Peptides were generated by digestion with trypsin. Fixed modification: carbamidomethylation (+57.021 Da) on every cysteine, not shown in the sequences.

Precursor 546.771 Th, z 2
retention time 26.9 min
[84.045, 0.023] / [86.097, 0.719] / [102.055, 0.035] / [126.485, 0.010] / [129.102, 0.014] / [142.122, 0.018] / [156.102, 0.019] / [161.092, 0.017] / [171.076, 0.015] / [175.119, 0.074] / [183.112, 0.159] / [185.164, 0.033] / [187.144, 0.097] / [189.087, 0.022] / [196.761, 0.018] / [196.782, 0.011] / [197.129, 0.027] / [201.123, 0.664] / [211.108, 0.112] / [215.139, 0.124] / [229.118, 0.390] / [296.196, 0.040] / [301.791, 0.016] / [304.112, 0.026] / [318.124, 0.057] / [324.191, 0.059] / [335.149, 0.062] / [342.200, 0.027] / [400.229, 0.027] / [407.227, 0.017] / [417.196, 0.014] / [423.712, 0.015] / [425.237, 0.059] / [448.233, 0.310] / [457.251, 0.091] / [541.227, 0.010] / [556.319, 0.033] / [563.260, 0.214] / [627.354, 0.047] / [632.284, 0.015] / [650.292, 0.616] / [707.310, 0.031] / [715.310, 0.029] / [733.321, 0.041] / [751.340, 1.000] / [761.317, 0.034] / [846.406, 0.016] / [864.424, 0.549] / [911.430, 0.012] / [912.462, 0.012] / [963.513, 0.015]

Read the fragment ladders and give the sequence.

The precursor at m/z 546.771 with charge 2+ has a neutral mass of 1091.527 Da.

In the y series, reading runs from the C-terminus and begins at water plus a proton (19.018):
y1 175.119: +156.101 = R
y2 335.149: +160.030 = C(+57.02)
y3 448.233: +113.084 = L/I
y4 563.260: +115.027 = D
y5 650.292: +87.032 = S
y6 751.340: +101.048 = T
y7 864.424: +113.084 = L/I
Last y -> MH+ (whole peptide): 228.11 = tentatively D + L/I, or E + V, or M + P, order unknown

b fragments, read from the N-terminus, starting with one proton (1.007):
b2 229.118: +228.111 = tentatively D + L/I, or E + V, or M + P, order unknown
b3 342.200: +113.082 = L/I

Result: [228.111 Da]LTSDLCR, incomplete where a mass is shown. L is written for L/I.

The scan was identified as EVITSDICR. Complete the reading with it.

228.111: EV, 228.111 by calculation
Whole peptide: calculated 1091.528 Da, measured 1091.527.

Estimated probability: 99%
Ion assignments:
imm(E-H2O): 84.045
imm(L/I): 86.097
a1: 102.055
int TS-CO: 161.092
int TS-H2O: 171.076
y1: 175.119
int IT-CO: 187.144
int TS: 189.087
int IT-H2O: 197.129
a2: 201.123
b2-H2O: 211.108
int IT: 215.139
b2: 229.118
int TSD: 304.112
y2-NH3: 318.124
b3-H2O: 324.191
y2: 335.149
b3: 342.200
int ITSD: 417.196
y7-H2O^2+: 423.712
b4-H2O: 425.237
y3: 448.233
y4: 563.260
y5-H2O: 632.284
y5: 650.292
y6: 751.340
y7-H2O: 846.406
y7: 864.424